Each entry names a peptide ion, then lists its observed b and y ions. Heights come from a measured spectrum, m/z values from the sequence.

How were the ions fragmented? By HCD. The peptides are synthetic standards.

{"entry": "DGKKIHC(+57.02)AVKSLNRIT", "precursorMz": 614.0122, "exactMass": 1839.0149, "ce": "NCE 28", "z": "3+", "m_z": [703.410,505.266,770.443,649.854,706.396,831.505,569.313,455.732,120.066,581.324,416.256,1009.525,616.378,679.389,612.830,669.372,420.213,542.330,301.151,429.246,503.294], "intensity": [999,825,770,663,600,538,491,363,319,309,276,220,214,211,167,159,156,128,124,109,92], "assignment": ["y(6)","b(9)²⁺","y(13)²⁺","y(11)²⁺","y(12)²⁺","y(7)","b(10)²⁺","b(8)²⁺","y(1)","y(10)²⁺","y(7)²⁺","b(9)","y(5)","b(6)","b(11)²⁺","b(12)²⁺","b(7)²⁺","b(5)","b(3)","b(4)","y(4)"]}

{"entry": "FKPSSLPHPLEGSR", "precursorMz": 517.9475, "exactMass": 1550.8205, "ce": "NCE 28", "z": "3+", "m_z": [638.836,892.464,276.171,658.352,446.735,590.309,329.680,546.793,894.483,795.411,547.287,319.172,447.745,503.277,561.299,448.215,1092.580,175.119,398.209,702.883,1005.548,1179.612], "intensity": [999,216,162,120,58,50,41,39,27,21,20,18,12,12,10,10,10,10,9,5,5,5], "assignment": ["y(12)²⁺","y(8)","b(2)","y(6)","y(8)²⁺","y(11)²⁺","y(6)²⁺","y(10)²⁺","b(8)","y(7)","b(5)","y(3)","b(8)²⁺","y(9)²⁺","y(5)","y(4)","y(10)","y(1)","y(7)²⁺","y(13)²⁺","y(9)","y(11)"]}

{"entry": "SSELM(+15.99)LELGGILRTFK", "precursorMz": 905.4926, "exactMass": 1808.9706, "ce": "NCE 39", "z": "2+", "m_z": [891.541,1004.625,1133.668,1246.752,304.114,417.198,834.520,175.071,147.113,664.414,551.330,395.229,294.181,564.233,1393.787], "intensity": [999,962,723,647,474,278,213,173,141,133,116,100,70,67,47], "assignment": ["y(8)","y(9)","y(10)","y(11)","b(3)","b(4)","y(7)","b(2)","y(1)","y(5)","y(4)","y(3)","y(2)","b(5)","y(12)"]}